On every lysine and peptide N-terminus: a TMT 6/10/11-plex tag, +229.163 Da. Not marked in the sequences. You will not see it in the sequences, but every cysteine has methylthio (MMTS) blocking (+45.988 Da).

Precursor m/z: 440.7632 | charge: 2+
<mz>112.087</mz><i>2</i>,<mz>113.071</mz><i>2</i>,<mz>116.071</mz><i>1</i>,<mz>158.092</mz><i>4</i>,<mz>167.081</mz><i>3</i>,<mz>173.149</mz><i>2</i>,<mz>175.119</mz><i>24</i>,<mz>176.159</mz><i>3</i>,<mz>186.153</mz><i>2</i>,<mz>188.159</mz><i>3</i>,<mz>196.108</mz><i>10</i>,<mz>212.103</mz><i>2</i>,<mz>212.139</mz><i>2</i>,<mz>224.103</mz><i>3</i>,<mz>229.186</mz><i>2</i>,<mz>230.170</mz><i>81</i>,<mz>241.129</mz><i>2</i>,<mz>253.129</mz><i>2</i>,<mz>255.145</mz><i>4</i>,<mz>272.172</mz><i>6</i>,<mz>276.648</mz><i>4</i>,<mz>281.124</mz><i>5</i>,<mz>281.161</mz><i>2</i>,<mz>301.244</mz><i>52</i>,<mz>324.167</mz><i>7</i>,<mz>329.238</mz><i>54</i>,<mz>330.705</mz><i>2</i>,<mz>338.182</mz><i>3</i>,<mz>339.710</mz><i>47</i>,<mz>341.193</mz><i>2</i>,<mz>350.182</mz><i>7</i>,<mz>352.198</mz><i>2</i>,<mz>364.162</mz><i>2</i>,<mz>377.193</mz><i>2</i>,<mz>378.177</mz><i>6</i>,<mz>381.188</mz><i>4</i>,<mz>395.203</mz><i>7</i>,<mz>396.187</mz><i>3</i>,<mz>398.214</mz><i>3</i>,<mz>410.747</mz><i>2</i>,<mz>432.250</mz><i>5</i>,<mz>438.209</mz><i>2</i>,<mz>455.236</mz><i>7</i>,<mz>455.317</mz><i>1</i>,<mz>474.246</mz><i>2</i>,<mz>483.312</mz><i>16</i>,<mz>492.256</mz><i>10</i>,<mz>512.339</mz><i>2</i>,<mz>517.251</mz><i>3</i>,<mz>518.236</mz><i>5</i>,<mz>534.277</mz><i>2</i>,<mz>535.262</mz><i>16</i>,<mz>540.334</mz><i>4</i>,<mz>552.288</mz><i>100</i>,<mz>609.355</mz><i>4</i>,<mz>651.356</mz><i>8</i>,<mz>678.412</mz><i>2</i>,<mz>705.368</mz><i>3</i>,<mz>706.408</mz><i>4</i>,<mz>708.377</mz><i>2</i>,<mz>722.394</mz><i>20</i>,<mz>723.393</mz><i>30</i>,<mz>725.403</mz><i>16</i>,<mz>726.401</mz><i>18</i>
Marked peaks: y1 = 175.119, y2 = 272.172, y3 = 341.193, y4 = 398.214, y5 = 455.236, y6 = 552.288, y6++ = 276.648, b1 = 329.238, b3 = 483.312, b4 = 540.334, b5 = 609.355, b6 = 706.408, y1-NH3 = 158.092, y2-NH3 = 255.145, y3-NH3 = 324.167, y4-NH3 = 381.188, y5-NH3 = 438.209, y6-H2O = 534.277, y6-NH3 = 535.262, a1 = 301.244, a3 = 455.317, a4 = 512.339, a6 = 678.412, prec-NH3++ = 432.250, internal-S(-h2o)P = 167.081, internal-PGG = 212.103, internal-GS(-h2o)P = 224.103, internal-PGGS(-h2o) = 281.124, internal-PGGS(-h2o)P = 378.177, immonium R-NH3 = 112.087, tag ion = 230.170
Call: VPGGS(-h2o)PR
Confidence: 90%
Chemical formula: C36[13C]4H66N11[15N]O10 | Mass error: -1.2 ppm | Matched intensity: 66% | Protein match: Cytoplasmic dynein 1 light intermediate chain 1 (Dync1li1, Q8R1Q8) | Protein's organism: Mus musculus | Residues the ladder does not order: none

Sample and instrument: The analysed material came from Mus musculus. Conditions of this sample: strain: C57BL/6J; material: quadriceps muscle; extract: TiO2 phosphopeptide enrichment (acetyl-lysine flow-through); sex: male; mixed groups: young, aged, aged + Corylin, pooled reference. Proteins were cut into peptides with trypsin. Spectra were acquired on Orbitrap Fusion Lumos.